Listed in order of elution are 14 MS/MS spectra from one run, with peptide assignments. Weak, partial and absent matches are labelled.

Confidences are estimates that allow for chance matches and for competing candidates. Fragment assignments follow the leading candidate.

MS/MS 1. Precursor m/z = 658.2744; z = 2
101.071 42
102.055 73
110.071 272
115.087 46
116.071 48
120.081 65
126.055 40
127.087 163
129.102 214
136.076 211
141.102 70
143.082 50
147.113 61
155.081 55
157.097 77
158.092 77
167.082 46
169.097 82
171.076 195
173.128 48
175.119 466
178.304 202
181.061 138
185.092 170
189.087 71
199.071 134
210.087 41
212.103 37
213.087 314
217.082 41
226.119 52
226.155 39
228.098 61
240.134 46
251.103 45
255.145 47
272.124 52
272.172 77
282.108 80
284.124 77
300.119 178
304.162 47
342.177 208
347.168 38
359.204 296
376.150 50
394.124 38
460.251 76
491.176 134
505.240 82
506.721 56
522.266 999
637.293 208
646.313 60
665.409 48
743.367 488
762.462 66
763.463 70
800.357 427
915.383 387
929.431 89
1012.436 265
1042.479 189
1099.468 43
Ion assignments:
| m/z | ion |
|---|---|
| 102.055 | a1 |
| 136.076 | immonium Y |
| 157.097 | SP-CO internal |
| 158.092 | y1-NH3 |
| 167.082 | SP-H2O internal |
| 175.119 | y1 |
| 185.092 | SP internal |
| 189.087 | a2 |
| 199.071 | b2-H2O |
| 213.087 | PD internal |
| 217.082 | b2 |
| 272.124 | SSP internal |
| 282.108 | SPD-H2O internal |
| 300.119 | SPD internal |
| 342.177 | y3-NH3 |
| 359.204 | y3 |
| 376.150 | PDY internal |
| 394.124 | DYD internal |
| 491.176 | PDYD internal |
| 505.240 | y4-NH3 |
| 506.721 | y8++ |
| 522.266 | y4 |
| 637.293 | y5 |
| 800.357 | y6 |
| 915.383 | y7 |
| 1012.436 | y8 |
| 1099.468 | y9 |
Top candidate: ESSPDYDYPSR, almost certain
Mods: none
Molecular formula: C56H78N14O23
Monoisotopic mass: 1314.5364 Da
Source protein: Dystonin (O3P69_016548, A0AAW0SHI8)

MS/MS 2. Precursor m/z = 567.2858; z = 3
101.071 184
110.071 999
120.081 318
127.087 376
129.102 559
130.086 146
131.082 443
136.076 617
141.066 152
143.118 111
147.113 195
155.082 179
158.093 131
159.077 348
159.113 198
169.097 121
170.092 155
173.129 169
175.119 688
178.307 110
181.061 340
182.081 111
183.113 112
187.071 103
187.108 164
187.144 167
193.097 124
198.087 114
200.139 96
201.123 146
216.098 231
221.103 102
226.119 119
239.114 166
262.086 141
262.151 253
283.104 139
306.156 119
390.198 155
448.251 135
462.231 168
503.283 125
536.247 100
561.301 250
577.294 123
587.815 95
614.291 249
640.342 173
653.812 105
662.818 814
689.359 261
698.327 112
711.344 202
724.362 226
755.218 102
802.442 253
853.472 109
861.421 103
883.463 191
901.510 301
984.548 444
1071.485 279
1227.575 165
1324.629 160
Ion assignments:
| m/z | ion |
|---|---|
| 101.071 | immonium Q |
| 110.071 | immonium H |
| 158.093 | y1-NH3 |
| 159.113 | a2 |
| 169.097 | b2-H2O |
| 175.119 | y1 |
| 187.108 | b2 |
| 226.119 | b3-H2O |
| 262.151 | y2 |
| 462.231 | y4 |
| 561.301 | y5 |
| 689.359 | y6 |
| 711.344 | b14-NH3++ |
| 802.442 | y7 |
| 901.510 | y8 |
| 984.548 | y9-CH4SO |
Top candidate: VSGSPSHM(ox)VIQVAESR, almost certain
Mods: oxidation on M8
Molecular formula: C70H118N22O25S
Monoisotopic mass: 1698.8359 Da
Source protein: ER membrane protein complex subunit 1 (O3P69_010195, A0AAW0TUV5)

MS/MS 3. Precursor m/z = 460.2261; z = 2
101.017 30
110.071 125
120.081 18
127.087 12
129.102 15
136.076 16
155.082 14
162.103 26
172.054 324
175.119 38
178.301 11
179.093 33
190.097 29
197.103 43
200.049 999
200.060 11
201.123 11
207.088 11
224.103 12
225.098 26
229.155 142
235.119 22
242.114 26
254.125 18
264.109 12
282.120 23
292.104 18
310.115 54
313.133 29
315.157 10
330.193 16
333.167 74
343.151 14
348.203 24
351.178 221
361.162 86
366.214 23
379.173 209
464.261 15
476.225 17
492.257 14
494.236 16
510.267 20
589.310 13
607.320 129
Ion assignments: nothing assigned
Top candidate: not identified

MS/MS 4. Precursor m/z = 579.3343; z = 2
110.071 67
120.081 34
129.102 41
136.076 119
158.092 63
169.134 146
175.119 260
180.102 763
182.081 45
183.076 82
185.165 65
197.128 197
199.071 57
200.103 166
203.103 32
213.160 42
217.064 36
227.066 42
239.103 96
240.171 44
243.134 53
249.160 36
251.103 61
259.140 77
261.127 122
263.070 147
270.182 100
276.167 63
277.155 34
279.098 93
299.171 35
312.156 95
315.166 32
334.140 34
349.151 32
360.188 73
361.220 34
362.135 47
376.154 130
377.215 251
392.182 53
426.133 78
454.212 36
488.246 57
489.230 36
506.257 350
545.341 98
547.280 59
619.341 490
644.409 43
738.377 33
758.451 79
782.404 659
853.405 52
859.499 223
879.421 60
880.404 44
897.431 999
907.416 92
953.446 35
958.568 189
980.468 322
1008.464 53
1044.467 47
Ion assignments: nothing assigned
Top candidate: none found

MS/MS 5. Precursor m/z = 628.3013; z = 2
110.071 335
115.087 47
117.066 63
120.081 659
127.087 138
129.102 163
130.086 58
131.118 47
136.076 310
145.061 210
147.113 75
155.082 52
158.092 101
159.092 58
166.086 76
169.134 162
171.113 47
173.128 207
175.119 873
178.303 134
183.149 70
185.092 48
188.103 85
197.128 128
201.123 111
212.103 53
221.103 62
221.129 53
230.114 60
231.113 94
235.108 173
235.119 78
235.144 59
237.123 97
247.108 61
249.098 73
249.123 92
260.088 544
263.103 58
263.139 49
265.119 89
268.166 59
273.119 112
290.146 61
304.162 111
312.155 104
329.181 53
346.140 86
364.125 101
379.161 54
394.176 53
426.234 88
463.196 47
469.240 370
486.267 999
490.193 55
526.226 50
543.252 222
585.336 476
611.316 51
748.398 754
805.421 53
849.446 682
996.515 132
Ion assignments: nothing assigned
Top candidate: no peptide assigned

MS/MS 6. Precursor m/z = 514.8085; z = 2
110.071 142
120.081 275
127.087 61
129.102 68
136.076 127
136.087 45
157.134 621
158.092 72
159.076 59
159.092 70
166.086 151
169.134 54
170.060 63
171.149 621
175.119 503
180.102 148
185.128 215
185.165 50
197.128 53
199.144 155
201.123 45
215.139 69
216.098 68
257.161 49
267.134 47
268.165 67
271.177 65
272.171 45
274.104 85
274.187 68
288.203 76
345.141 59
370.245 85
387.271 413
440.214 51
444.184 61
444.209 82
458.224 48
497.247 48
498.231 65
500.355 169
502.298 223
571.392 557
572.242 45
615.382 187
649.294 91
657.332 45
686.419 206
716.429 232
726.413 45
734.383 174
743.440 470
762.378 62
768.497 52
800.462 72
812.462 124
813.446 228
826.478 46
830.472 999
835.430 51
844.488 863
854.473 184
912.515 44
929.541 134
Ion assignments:
| m/z | ion |
|---|---|
| 158.092 | y1-NH3 |
| 171.149 | a2 |
| 175.119 | y1 |
| 199.144 | b2 |
| 271.177 | y2-NH3 |
| 288.203 | y2 |
| 370.245 | y3-NH3 |
| 387.271 | y3 |
| 444.209 | NTLD internal |
| 502.298 | y4 |
| 615.382 | y5 |
| 716.429 | y6 |
| 812.462 | y7-H2O |
| 813.446 | y7-NH3 |
| 830.472 | y7 |
| 912.515 | y8-NH3 |
| 929.541 | y8 |
Top candidate: VVNTLDVLR, almost certain
Mods: none
Molecular formula: C45H81N13O14
Monoisotopic mass: 1027.6026 Da
Source protein: PLAC domain-containing protein (O3P69_012109, A0AAW0TC49)

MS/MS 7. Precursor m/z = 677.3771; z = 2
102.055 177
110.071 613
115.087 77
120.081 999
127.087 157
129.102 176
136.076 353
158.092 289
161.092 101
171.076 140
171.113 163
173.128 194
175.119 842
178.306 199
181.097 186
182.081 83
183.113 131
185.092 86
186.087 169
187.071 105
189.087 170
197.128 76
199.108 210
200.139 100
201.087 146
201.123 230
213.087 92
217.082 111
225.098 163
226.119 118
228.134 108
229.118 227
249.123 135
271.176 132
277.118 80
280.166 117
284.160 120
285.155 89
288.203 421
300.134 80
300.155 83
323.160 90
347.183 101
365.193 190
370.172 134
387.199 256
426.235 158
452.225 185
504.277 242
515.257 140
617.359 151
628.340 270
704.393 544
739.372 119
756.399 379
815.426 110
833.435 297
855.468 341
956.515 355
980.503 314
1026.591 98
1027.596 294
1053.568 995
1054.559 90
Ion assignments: nothing assigned
Top candidate: none found

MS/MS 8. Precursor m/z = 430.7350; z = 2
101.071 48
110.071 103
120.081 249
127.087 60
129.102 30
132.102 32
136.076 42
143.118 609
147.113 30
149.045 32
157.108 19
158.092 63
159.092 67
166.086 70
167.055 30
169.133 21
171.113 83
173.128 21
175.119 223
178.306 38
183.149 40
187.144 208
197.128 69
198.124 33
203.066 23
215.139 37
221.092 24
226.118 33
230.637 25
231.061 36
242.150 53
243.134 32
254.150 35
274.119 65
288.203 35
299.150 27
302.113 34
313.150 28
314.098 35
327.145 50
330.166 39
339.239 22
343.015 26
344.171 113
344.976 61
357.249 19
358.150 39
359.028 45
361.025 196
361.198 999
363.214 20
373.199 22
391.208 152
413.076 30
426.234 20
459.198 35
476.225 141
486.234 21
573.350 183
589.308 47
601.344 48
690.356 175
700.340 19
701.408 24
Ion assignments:
| m/z | ion |
|---|---|
| 143.118 | a2 |
| 157.108 | y1-H2O |
| 158.092 | y1-NH3 |
| 159.092 | immonium W |
| 171.113 | b2 |
| 175.119 | y1 |
| 187.144 | IT-CO internal |
| 197.128 | IT-H2O internal |
| 215.139 | IT internal |
| 254.150 | b3-H2O |
| 274.119 | DW-CO internal |
| 302.113 | DW internal |
| 330.166 | TID internal |
| 344.171 | y2-NH3 |
| 361.198 | y2 |
| 459.198 | y3-NH3 |
| 476.225 | y3 |
| 589.308 | y4 |
| 690.356 | y5 |
Top candidate: GITIDWR, highly likely
Mods: none
Molecular formula: C39H61N11O11
Monoisotopic mass: 859.4552 Da
Source protein: Hemocytin (O3P69_017069, A0AAW0TU39)

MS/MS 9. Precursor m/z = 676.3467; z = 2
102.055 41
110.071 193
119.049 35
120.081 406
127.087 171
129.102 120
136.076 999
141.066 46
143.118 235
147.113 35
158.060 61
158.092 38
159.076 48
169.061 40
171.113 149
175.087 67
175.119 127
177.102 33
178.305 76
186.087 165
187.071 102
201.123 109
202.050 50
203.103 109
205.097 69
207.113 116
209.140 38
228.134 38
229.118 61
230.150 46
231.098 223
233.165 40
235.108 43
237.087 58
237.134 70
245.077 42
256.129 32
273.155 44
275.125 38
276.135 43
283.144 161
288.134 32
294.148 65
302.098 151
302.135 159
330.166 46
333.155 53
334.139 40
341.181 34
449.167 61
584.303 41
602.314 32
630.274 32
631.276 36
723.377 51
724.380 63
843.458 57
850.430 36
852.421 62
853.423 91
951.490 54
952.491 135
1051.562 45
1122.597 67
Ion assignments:
| m/z | ion |
|---|---|
| 102.055 | immonium E |
| 120.081 | immonium F |
| 158.092 | y1-NH3 |
| 175.119 | y1 |
| 203.103 | a2 |
| 231.098 | b2 |
| 302.135 | b3 |
| 723.377 | y7 |
| 852.421 | y8 |
| 951.490 | y9 |
Top candidate: TEAVVEFVASGSR, highly likely
Mods: none
Molecular formula: C58H94N16O21
Monoisotopic mass: 1350.6779 Da
Source protein: Staphylococcal nuclease domain-containing protein 1 (O3P69_016033, A0AAW0TAN0)

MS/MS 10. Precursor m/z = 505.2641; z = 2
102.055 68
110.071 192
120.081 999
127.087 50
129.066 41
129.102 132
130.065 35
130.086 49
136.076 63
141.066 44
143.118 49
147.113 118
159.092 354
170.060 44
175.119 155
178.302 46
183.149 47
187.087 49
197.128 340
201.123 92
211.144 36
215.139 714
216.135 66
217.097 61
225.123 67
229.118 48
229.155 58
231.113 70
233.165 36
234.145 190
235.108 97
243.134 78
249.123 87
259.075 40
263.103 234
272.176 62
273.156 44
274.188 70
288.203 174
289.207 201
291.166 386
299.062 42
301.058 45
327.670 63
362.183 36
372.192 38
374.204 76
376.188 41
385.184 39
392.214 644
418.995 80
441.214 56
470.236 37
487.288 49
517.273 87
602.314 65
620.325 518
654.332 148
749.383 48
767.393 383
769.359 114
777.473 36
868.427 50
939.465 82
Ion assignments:
| m/z | ion |
|---|---|
| 102.055 | a1 |
| 120.081 | immonium F |
| 129.102 | y1-H2O |
| 130.086 | y1-NH3 |
| 147.113 | y1 |
| 201.123 | DI-CO internal |
| 215.139 | a2 |
| 216.135 | y2-H2O |
| 225.123 | b2-H2O |
| 229.118 | DI internal |
| 234.145 | y2 |
| 235.108 | FD-CO internal |
| 243.134 | b2 |
| 263.103 | FD internal |
| 273.156 | y3-H2O |
| 291.166 | y3 |
| 372.192 | b3-H2O |
| 374.204 | y4-H2O |
| 376.188 | LFD internal |
| 392.214 | y4 |
| 487.288 | y5-H2O |
| 602.314 | y6-H2O |
| 620.325 | y6 |
| 749.383 | y7-H2O |
| 767.393 | y7 |
Top candidate: ELFDITGSK, almost certain
Mods: none
Molecular formula: C45H72N10O16
Monoisotopic mass: 1008.5128 Da
Source protein: protein-glutamine gamma-glutamyltransferase (O3P69_015979, A0AAW0T978)
Another precursor seems to contribute: EFWIAVDHNEVR (3+), giving y1 175.119, y2 274.188, y4 517.273, y5 654.332, y6 769.359, y7 868.427, y8 939.465

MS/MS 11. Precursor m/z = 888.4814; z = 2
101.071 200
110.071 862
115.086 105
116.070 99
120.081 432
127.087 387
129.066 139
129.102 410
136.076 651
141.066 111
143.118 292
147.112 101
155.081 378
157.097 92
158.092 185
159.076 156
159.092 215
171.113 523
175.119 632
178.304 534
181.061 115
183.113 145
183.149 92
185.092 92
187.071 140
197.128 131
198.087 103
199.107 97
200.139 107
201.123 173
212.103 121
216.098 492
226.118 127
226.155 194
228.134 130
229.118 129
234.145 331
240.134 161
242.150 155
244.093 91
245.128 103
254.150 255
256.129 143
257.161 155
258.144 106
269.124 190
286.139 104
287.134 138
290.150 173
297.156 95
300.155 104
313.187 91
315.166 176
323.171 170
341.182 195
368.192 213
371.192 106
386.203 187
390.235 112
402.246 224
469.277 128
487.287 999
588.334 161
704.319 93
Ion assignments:
| m/z | ion |
|---|---|
| 101.071 | immonium Q |
| 129.102 | y1-H2O |
| 136.076 | immonium Y |
| 143.118 | a2 |
| 147.112 | y1 |
| 171.113 | b2 |
| 234.145 | y2 |
| 240.134 | b3-H2O |
| 242.150 | VAA internal |
| 254.150 | PGV internal |
| 256.129 | TPG internal |
| 258.144 | b3 |
| 269.124 | ASQ-H2O internal |
| 286.139 | DLG internal |
| 287.134 | ASQ internal |
| 297.156 | SQV-H2O internal |
| 300.155 | ALD internal |
| 315.166 | SQV internal |
| 341.182 | PGVS internal |
| 368.192 | b4-H2O |
| 371.192 | AALD internal |
| 386.203 | b4 |
| 390.235 | y4 |
| 469.277 | y5-H2O |
| 487.287 | y5 |
| 588.334 | y6 |
Top candidate: VASQVAALDLGYTPGVSK, highly likely
Mods: none
Molecular formula: C79H130N20O26
Monoisotopic mass: 1774.9465 Da
Source protein: NADH-ubiquinone oxidoreductase 75 kDa subunit, mitochondrial (O3P69_002825, A0AAW0UQ39)

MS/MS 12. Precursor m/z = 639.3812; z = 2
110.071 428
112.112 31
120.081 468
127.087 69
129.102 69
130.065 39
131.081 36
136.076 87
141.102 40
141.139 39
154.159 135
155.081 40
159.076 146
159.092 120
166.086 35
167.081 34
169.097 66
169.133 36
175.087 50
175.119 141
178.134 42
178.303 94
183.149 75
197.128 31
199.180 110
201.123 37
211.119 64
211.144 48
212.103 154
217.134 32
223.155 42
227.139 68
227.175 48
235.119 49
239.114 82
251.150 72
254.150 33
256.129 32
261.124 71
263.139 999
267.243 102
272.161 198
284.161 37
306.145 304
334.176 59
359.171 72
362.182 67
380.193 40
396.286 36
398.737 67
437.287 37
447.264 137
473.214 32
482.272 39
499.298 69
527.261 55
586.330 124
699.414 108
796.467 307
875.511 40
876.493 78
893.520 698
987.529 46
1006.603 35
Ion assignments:
| m/z | ion |
|---|---|
| 131.081 | a2 |
| 159.076 | b2 |
| 175.119 | y1 |
| 254.150 | b3-H2O |
| 272.161 | b3 |
| 398.737 | y7++ |
| 447.264 | y8++ |
| 482.272 | y4-NH3 |
| 499.298 | y4 |
| 586.330 | y5 |
| 699.414 | y6 |
| 796.467 | y7 |
| 875.511 | y8-H2O |
| 876.493 | y8-NH3 |
| 893.520 | y8 |
| 1006.603 | y9 |
Top candidate: SALLPPLSPNLR, almost certain
Mods: none
Molecular formula: C58H100N16O16
Monoisotopic mass: 1276.7503 Da

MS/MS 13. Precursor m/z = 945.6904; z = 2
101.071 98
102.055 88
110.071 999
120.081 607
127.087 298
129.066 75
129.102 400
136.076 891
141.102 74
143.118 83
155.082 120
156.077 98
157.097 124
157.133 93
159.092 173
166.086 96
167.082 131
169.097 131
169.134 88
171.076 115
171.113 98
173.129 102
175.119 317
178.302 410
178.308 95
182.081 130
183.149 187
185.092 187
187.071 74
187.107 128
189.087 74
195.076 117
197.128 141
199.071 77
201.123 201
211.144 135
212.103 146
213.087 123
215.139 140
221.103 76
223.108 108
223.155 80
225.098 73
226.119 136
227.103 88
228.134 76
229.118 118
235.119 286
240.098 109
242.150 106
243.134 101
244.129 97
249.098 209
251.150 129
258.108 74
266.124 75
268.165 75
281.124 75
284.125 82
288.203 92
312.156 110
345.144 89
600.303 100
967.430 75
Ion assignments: nothing assigned
Top candidate: not identified

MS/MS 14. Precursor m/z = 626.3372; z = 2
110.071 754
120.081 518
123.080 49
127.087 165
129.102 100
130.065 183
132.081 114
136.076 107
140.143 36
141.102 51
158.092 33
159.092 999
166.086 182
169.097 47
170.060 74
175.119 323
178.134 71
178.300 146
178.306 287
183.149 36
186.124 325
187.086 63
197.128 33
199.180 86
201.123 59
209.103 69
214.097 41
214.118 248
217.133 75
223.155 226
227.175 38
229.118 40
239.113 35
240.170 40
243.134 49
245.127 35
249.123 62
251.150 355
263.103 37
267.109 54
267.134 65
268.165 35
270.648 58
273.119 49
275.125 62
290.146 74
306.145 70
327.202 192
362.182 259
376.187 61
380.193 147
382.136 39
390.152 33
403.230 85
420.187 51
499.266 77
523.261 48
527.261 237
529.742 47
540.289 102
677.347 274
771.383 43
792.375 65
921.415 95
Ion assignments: nothing assigned
Top candidate: no reliable match

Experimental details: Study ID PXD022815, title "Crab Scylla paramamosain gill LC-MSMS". Organism(s): Scylla paramamosain. For digestion, trypsin was used. Run on Orbitrap Fusion Lumos, fragmented with HCD.